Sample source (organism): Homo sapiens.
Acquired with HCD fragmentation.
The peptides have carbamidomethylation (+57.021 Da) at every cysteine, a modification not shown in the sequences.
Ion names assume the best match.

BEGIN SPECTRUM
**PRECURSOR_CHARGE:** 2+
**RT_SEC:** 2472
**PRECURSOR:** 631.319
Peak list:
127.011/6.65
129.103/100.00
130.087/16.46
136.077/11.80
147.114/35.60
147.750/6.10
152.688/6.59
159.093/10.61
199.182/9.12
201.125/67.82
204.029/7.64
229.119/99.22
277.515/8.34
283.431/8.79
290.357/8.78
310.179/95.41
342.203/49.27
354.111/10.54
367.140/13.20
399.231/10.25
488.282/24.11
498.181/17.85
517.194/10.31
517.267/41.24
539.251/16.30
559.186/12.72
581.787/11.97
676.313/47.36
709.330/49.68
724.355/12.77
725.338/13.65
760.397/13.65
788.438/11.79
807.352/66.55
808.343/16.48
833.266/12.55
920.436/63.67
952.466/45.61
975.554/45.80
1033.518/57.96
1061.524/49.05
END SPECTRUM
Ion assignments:
y1 +K: 147.114
y2 +Y: 310.179
y4 +ND: 539.251
y5 +H: 676.313
y6 +M: 807.352
y7 +L: 920.436
y8 +L: 1033.518
y8++: 517.267
y9++ +E: 581.787
b2 +VE: 229.119
b3 +L: 342.203
b8: 952.466
y1-H2O: 129.103
y1-NH3: 130.087
a2: 201.125
int HND: 367.140
int MHND: 498.181
imm. Y: 136.077
Leading candidate: VELLMHNDYK, probability 99%
Theoretical neutral mass: 1260.6173 Da; Intensity explained: 70%; Bonds covered: 8 of 9; Observed mass: 1260.623 Da